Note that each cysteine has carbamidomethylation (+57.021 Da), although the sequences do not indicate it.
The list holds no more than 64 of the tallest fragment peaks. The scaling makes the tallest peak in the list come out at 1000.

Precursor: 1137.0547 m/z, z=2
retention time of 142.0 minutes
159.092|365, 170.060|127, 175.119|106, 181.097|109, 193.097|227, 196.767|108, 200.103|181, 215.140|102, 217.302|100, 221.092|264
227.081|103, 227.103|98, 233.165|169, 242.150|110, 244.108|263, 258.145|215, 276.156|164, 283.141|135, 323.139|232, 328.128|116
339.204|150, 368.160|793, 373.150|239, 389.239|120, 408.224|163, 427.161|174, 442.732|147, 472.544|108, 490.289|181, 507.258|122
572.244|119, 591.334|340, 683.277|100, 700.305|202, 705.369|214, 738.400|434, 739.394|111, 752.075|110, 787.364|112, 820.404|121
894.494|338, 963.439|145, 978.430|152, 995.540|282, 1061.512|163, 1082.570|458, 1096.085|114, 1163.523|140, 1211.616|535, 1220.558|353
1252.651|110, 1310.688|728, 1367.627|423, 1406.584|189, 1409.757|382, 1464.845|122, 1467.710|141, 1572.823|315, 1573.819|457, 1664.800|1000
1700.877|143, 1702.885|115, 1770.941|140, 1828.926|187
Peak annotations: 175.119 (y1) | 193.097 (a2) | 221.092 (b2) | 339.204 (internal IQP) | 368.160 (b3) | 591.334 (y5) | 705.369 (y6) | 820.404 (y7) | 1163.523 (y10) | 1220.558 (y11) | 1367.627 (y12) | 1664.800 (y15)
Leading candidate: GYFIQPTVFGDVEDNMTIAR
Confidence: 95%
Could also be: none close
Modified residues: none
Formula: C102H153N25O32S
Monoisotopic mass: 2272.0834 Da
Error: +5.0 ppm
From protein: aldehyde dehydrogenase (NAD(+)) (LOC127367446, A0A8C4I7D7)
Precursor neutral mass: 2272.095 Da
Stretches of unproven order: G1-Y2, I4-Q5, P6-V8, D11-E13, M16-A19
Probably co-isolated: WGEAGAQYVVESTGVFTTIEK, 2+, precursor 1136.56. Ions: 244.108 (b2) | 276.156 (y2) | 373.150 (b3) | 389.239 (y3) | 490.289 (y4) | 572.244 (b6) | 700.305 (b7) | 738.400 (y6) | 894.494 (y8) | 995.540 (y9) | 1061.512 (b10) | 1082.570 (y10) | 1211.616 (y11) | 1310.688 (y12) | 1409.757 (y13) | 1572.823 (y14) | 1700.877 (y15) | 1828.926 (y17)

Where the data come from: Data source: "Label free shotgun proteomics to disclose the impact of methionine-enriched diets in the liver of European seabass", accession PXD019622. The sample originates from Dicentrarchus labrax. Conditions of this sample: material: liver; time: 85 days of feeding. The protein sample was treated with trypsin for digestion. Mass spectrometer used: Q Exactive.